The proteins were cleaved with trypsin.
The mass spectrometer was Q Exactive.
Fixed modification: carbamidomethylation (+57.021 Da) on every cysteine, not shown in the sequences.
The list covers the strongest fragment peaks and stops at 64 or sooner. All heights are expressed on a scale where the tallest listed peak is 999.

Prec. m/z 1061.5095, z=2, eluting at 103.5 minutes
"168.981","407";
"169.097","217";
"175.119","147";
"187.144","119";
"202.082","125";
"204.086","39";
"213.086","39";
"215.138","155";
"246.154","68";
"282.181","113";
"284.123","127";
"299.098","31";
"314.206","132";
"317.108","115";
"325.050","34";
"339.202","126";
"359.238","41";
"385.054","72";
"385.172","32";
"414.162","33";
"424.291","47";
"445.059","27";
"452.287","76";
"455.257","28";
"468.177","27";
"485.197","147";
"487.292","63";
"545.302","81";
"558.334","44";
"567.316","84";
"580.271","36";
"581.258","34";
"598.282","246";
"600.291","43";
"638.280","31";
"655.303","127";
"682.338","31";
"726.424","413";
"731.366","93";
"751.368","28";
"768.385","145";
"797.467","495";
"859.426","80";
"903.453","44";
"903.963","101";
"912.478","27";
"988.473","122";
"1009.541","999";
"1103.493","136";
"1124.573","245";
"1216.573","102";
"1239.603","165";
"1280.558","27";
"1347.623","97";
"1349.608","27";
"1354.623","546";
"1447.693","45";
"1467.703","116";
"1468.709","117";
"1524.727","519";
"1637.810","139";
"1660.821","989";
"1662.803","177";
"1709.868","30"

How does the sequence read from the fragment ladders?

The precursor sits at m/z 1061.5095 with charge 2+, so the neutral mass is 2121.004 Da.

Series: y; read from: C-terminus; start: water plus a proton (19.018):
y1 175.119: +156.101 = R
y2 246.154: +71.035 = A
y3 359.238: +113.084 = L/I
y5 558.334: +199.096 = tentatively A + Q, order unknown
y7 726.424: +168.090 = tentatively A + P, order unknown
y8 797.467: +71.043 = A
y10 1009.541: +212.074 = tentatively D + P, order unknown
y11 1124.573: +115.032 = D
y12 1239.603: +115.030 = D
y13 1354.623: +115.020 = D
y14 1467.703: +113.080 = L/I
y15 1524.727: +57.024 = G
y16 1637.810: +113.083 = L/I
Delta mass, final y ion to intact peptide (MH+): 484.20 = an unassigned stretch

b ions read from the N-terminal end; the starting point is a proton (1.007):
b2 202.082: +201.075 = tentatively N + S, order unknown
b3 317.108: +115.026 = D
b4 414.162: +97.054 = P
b5 485.197: +71.035 = A
b6 598.282: +113.085 = L/I
b7 655.303: +57.021 = G
b8 768.385: +113.082 = L/I

The steps fix <gap 201.075>DPALGLDDD<gap 212.074>A<gap 168.090><gap 199.096>LAR, where a mass stands for residues that they leave open. Mass does not tell L from I, so L stands for either.

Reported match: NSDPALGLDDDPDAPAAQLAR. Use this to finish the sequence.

NS accounts for the 201.075 gap (calc. 201.075).
PD accounts for the 212.074 gap (calc. 212.080).
PA accounts for the 168.090 gap (calc. 168.090).
AQ accounts for the 199.096 gap (calc. 199.096).
Its calculated mass is 2120.997 Da, and the precursor gives 2121.004.

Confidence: 99%
Marked peaks: y1 175.119; y2 246.154; y3 359.238; y5 558.334; y7 726.424; y8 797.467; y10 1009.541; y11 1124.573; y12 1239.603; y13 1354.623; y14 1467.703; y15 1524.727; y16 1637.810; y18(2+) 903.453; b2 202.082; b3 317.108; b4 414.162; b5 485.197; b6 598.282; b7 655.303; b8 768.385; b3-H2O 299.098; b6-H2O 580.271; b6-NH3 581.258; b7-NH3 638.280; b8-NH3 751.368; internal PA 169.097; internal DP 213.086; internal PAL 282.181; internal DPA 284.123; internal PALG 339.202; internal PALGL 452.287; internal PALGLD 567.316; y14 M+1 1468.709